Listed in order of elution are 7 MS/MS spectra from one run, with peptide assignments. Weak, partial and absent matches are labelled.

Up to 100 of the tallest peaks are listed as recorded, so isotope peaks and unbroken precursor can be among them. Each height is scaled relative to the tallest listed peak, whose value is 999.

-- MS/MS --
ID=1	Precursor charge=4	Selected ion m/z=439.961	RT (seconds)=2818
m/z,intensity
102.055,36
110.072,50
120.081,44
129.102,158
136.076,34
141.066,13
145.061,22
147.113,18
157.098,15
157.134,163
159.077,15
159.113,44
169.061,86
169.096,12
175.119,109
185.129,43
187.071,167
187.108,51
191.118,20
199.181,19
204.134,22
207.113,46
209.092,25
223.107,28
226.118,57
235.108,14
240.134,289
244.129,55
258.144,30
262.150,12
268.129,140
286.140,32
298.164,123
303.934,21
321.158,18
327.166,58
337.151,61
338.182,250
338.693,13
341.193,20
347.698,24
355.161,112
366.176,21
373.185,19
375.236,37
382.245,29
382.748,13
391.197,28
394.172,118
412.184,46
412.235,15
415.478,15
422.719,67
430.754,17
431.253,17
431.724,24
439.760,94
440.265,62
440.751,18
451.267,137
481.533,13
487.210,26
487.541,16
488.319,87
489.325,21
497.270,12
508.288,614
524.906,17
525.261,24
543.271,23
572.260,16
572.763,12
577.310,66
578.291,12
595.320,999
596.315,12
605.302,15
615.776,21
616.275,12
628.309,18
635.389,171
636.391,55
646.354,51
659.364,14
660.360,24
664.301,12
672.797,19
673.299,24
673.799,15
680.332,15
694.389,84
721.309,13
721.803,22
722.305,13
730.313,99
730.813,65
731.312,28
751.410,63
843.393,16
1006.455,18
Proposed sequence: ALLN(deam)NSHYYHMAHGK (prob. 70%) / ALLNN(deam)SHYYHMAHGK (prob. 20%)
The doubt is over which residue is modified.
Fragment annotation for the first candidate: 147.113 [y_1]; 204.134 [y_2]; 341.193 [y_3]; 412.235 [y_4]; 543.271 [y_5]; 680.332 [y_6]; 843.393 [y_7]; 1006.455 [y_8]; 572.260 [y_9^2]; 615.776 [y_10^2]; 672.797 [y_11^2]; 730.313 [y_12^2]; 487.210 [y_12^3]; 524.906 [y_13^3]; 185.129 [b_2]; 673.299 [b_11^2]; 129.102 [y_1-18]; 187.108 [y_2-17]; 721.309 [y_12-18^2]; 721.803 [y_12-17^2]; 664.301 [b_11-18^2]; 157.134 [a_2]; 110.072 [imm(H)]; 136.076 [imm(Y)]; 487.541 [y_12^3+i]; 572.763 [y_9^2+i]; 616.275 [y_10^2+i]; 673.799 [b_11^2+i]; 722.305 [y_12-17^2+i]; 730.813 [y_12^2+i]; 731.312 [y_12^2+2i]

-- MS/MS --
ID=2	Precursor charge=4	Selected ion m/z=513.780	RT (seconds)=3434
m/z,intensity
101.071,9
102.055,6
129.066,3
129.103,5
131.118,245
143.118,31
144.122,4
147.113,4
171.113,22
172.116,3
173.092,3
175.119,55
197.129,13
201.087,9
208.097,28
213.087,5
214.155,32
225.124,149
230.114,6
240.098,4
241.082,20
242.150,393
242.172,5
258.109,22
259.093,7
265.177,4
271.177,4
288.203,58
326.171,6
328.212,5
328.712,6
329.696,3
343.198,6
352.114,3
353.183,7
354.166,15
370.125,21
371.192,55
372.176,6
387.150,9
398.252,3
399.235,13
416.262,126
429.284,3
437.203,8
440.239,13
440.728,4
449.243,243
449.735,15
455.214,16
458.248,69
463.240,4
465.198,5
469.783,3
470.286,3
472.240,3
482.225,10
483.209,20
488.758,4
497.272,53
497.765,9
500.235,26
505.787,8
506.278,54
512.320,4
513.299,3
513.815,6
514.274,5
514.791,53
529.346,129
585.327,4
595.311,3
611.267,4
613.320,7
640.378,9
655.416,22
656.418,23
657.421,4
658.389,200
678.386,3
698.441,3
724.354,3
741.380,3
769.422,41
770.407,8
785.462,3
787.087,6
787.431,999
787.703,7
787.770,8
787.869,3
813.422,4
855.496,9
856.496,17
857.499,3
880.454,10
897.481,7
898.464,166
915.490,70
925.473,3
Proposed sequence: QEQ(deam)LRLQGLQGAGGRGGGLR (prob. 85%)
Molecular formula: C84H146N32O28 | Matched intensity: 15%
Fragment annotation: 175.119 [y_1]; 288.203 [y_2]; 258.109 [b_2]; 387.150 [b_3]; 500.235 [b_4]; 769.422 [b_6]; 897.481 [b_7]; 449.243 [b_7^2]; 271.177 [y_2-17]; 240.098 [b_2-18]; 241.082 [b_2-17]; 370.125 [b_3-17]; 482.225 [b_4-18]; 483.209 [b_4-17]; 880.454 [b_7-17]; 440.239 [b_7-18^2]; 440.728 [b_7-17^2]; 101.071 [a_1]; 230.114 [a_2]; 472.240 [a_4]; 102.055 [imm(E)]

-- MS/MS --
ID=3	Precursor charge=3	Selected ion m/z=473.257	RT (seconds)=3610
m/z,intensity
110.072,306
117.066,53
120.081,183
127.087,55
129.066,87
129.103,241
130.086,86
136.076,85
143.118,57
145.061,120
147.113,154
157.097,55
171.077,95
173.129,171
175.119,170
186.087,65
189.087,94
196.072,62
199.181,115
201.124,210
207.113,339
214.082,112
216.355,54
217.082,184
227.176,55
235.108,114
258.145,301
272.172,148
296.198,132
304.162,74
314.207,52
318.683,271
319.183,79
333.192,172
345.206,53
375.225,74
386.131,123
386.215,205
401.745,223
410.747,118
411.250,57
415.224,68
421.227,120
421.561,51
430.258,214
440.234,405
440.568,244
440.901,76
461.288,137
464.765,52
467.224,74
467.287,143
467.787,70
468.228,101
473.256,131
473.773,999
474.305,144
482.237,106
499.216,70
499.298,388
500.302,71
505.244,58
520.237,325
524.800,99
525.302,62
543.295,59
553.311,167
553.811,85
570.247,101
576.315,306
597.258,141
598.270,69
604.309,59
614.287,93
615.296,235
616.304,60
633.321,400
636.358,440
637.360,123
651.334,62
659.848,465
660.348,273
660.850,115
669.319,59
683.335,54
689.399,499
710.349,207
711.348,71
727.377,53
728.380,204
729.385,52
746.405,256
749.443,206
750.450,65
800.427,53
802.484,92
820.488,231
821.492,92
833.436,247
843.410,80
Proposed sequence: VGSS(-h2o)GDIALHLNPR (prob. 75%) / VGS(-h2o)SGDIALHLNPR (prob. 15%)
The doubt is over which residue is modified.
Fragment annotation for the first candidate: 175.119 [y_1]; 272.172 [y_2]; 386.215 [y_3]; 499.298 [y_4]; 636.358 [y_5]; 318.683 [y_5^2]; 749.443 [y_6]; 375.225 [y_6^2]; 820.488 [y_7]; 410.747 [y_7^2]; 467.287 [y_8^2]; 524.800 [y_9^2]; 553.311 [y_10^2]; 421.227 [y_12^3]; 659.848 [y_13^2]; 440.234 [y_13^3]; 157.097 [b_2]; 669.319 [b_8]; 651.334 [y_13-17^2]; 129.103 [a_2]; 473.256 [prec^3]; 196.072 [internal-GSS(-h2o)-18]; 214.082 [internal-GSS(-h2o)]; 110.072 [imm(H)]; 319.183 [y_5^2+i]; 411.250 [y_7^2+i]; 421.561 [y_12^3+i]; 440.568 [y_13^3+i]; 440.901 [y_13^3+2i]; 467.787 [y_8^2+i]; 500.302 [y_4+i]; 525.302 [y_9^2+i]; 553.811 [y_10^2+i]; 637.360 [y_5+i]; 660.348 [y_13^2+i]; 660.850 [y_13^2+2i]; 750.450 [y_6+i]; 821.492 [y_7+i]

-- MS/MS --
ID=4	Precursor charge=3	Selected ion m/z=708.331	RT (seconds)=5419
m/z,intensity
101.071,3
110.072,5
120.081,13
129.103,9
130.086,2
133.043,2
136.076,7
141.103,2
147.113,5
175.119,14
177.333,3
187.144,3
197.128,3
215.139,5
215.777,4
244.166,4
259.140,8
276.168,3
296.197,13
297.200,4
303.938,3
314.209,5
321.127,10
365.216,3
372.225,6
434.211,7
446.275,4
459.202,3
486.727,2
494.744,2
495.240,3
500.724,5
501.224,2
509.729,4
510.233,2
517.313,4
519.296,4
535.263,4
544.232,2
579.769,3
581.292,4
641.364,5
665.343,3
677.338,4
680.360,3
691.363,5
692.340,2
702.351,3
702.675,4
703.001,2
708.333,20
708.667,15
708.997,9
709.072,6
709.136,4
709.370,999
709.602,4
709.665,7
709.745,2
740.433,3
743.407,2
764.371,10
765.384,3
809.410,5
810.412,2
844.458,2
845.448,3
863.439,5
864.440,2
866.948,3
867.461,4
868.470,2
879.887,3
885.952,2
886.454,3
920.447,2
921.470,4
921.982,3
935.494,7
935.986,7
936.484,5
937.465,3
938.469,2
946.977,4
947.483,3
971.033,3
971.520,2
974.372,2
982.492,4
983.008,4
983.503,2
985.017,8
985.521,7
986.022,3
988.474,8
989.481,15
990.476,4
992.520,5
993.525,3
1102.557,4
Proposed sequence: C(pyrocam)SYDEHAKLVQEVTDFAK (prob. 70%)
Fragment annotation: 147.113 [y_1]; 365.216 [y_3]; 581.292 [y_5]; 680.360 [y_6]; 809.410 [y_7]; 937.465 [y_8]; 743.407 [y_13^2]; 946.977 [y_16^2]; 974.372 [b_8]; 544.232 [b_9^2]; 879.887 [b_15^2]; 129.103 [y_1-18]; 130.086 [y_1-17]; 920.447 [y_8-17]; 708.333 [prec^3]; 101.071 [imm(Q)]; 110.072 [imm(H)]; 120.081 [imm(F)]; 136.076 [imm(Y)]; 708.667 [prec^3+i]; 708.997 [prec^3+2i]; 810.412 [y_7+i]; 938.469 [y_8+i]; 947.483 [y_16^2+i]

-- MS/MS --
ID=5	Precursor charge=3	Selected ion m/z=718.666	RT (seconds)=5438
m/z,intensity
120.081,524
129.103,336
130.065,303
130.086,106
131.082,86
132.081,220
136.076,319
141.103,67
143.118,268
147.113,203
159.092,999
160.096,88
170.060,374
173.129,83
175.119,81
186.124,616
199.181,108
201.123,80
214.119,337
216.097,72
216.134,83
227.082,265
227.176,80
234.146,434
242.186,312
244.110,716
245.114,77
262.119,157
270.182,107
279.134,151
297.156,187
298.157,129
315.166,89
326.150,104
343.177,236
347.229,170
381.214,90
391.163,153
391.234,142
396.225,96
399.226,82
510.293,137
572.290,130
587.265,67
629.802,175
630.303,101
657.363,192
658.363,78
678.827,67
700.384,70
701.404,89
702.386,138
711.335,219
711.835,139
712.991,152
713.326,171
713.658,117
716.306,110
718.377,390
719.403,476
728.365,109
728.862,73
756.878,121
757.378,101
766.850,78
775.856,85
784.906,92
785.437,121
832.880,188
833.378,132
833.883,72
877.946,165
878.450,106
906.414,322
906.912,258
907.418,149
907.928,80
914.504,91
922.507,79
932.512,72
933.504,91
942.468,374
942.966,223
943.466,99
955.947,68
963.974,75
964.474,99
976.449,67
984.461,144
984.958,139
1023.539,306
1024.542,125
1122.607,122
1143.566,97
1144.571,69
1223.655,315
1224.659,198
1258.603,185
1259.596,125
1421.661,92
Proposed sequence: WGVFNEYN(deam)NDEKFYLSK (prob. 98%)
Molecular formula: C101H136N22O31 | Matched intensity: 50%
Fragment annotation: 147.113 [y_1]; 234.146 [y_2]; 347.229 [y_3]; 510.293 [y_4]; 657.363 [y_5]; 914.504 [y_7]; 1143.566 [y_9]; 572.290 [y_9^2]; 1258.603 [y_10]; 629.802 [y_10^2]; 1421.661 [y_11]; 711.335 [y_11^2]; 775.856 [y_12^2]; 832.880 [y_13^2]; 906.414 [y_14^2]; 955.947 [y_15^2]; 984.461 [y_16^2]; 244.110 [b_2]; 343.177 [b_3]; 129.103 [y_1-18]; 130.086 [y_1-17]; 216.134 [y_2-18]; 766.850 [y_12-18^2]; 587.265 [b_5-17]; 716.306 [b_6-17]; 712.991 [prec-17^3]; 173.129 [internal-LS-28]; 201.123 [internal-LS]; 262.119 [internal-FN]; 391.163 [internal-FNE]; 120.081 [imm(F)]; 136.076 [imm(Y)]; 159.092 [imm(W)]; 160.096 [imm(W)+i]; 245.114 [b_2+i]; 630.303 [y_10^2+i]; 658.363 [y_5+i]; 711.835 [y_11^2+i]; 713.326 [prec-17^3+i]; 713.658 [prec-17^3+2i]; 833.378 [y_13^2+i]; 833.883 [y_13^2+2i]; 906.912 [y_14^2+i]; 907.418 [y_14^2+2i]; 984.958 [y_16^2+i]; 1144.571 [y_9+i]; 1259.596 [y_10+i]

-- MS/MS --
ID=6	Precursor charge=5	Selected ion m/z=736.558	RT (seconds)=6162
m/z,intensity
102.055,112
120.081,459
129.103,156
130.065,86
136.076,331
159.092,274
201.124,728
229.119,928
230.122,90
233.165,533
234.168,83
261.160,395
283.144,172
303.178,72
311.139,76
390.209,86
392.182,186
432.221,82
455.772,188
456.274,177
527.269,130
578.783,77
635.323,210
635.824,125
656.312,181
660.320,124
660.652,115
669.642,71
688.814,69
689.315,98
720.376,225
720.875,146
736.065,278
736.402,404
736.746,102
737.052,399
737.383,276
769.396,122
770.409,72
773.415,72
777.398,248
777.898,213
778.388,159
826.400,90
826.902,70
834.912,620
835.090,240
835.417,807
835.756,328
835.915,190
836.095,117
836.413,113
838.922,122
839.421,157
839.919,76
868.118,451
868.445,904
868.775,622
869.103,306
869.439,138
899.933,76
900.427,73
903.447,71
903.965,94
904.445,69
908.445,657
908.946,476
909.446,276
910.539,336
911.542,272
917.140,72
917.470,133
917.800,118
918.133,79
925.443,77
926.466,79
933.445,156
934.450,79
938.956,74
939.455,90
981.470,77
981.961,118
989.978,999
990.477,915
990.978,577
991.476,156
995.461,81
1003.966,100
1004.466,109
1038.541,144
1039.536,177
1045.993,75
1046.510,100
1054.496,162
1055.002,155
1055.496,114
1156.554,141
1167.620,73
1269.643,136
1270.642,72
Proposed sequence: LYEAHGSHVDC(cam)WLHTSLPVQEATLC(cam)DLLEQR with an M+1 precursor (prob. 80%)
Fragment annotation: 303.178 [y_2]; 432.221 [y_3]; 773.415 [y_6]; 933.445 [y_7]; 1003.966 [b_17^2]; 669.642 [b_17^3]; 102.055 [imm(E)]; 136.076 [imm(Y)]; 159.092 [imm(W)]; 934.450 [y_7+i]; 1004.466 [b_17^2+i]

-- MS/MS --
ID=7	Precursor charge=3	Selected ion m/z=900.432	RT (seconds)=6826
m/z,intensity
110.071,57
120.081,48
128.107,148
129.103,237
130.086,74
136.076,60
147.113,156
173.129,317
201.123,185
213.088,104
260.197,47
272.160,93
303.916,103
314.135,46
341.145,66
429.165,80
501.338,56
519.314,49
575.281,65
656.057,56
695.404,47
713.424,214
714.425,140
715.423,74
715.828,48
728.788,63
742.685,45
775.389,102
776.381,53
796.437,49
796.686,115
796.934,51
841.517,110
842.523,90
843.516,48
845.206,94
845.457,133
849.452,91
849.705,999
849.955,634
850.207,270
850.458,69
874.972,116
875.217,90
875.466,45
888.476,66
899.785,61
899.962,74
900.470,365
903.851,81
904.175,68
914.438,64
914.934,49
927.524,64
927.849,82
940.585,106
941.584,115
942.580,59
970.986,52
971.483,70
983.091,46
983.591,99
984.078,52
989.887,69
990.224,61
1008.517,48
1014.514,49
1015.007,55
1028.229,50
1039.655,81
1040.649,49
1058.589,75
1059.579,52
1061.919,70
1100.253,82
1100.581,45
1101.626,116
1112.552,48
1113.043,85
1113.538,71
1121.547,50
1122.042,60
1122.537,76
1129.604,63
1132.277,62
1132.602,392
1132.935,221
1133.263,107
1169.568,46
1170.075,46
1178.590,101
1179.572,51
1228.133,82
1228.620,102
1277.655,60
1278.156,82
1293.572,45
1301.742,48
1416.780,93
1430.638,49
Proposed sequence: C(cam)DEFEKGSPDQYLAGLLSLAENNK with an M+1 precursor (prob. 65%)
Fragment annotation: 147.113 [y_1]; 575.281 [y_5]; 775.389 [y_7]; 888.476 [y_8]; 1058.589 [y_10]; 1129.604 [y_11]; 728.788 [b_12^2]; 129.103 [y_1-18]; 130.086 [y_1-17]; 120.081 [imm(F)]; 136.076 [imm(Y)]

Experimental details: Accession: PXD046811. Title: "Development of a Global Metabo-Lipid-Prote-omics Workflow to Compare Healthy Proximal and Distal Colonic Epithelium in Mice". The specimen is from Mus musculus. Proximal and distal colonic epithelium of healthy wild-type mice were compared using a combined metabolomics, lipidomics and proteomics workflow. Each colon region was sampled from four mice in three biopsies each. The proteomics data are label-free. MTBE/MeOH/NH4Cl extraction; protein pellet lysed in urea, reduced, alkylated, trypsin digested, C18 desalted; nanoLC Q Exactive HF-X, DDA, positive mode. The sample: genotype: wild type; health: healthy. Proteolytic enzyme: trypsin. The measurements used Q Exactive HF-X as the mass spectrometer and HCD for fragmentation.